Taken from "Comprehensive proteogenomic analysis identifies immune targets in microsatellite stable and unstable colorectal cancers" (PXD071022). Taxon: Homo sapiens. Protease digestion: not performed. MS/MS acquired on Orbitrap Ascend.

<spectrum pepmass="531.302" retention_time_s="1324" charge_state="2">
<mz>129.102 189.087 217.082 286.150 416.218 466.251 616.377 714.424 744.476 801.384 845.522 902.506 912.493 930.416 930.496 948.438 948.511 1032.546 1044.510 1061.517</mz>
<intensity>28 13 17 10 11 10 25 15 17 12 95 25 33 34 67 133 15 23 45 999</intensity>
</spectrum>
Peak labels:
616.377,y5
744.476,y6 +K
845.522,y7 +T
217.082,b2 +SE
416.218,b7^2
930.496,b8 +V
912.493,b8-18
189.087,a2
902.506,a8
Best hit: SETKQRTVL (confidence 99%)
Monoisotopic mass: 1060.5877 Da
Matched intensity: 19%
Bonds covered: 5 of 8
Taxon: Homo sapiens
Order not shown by the fragments: S1-E2, Q5-T7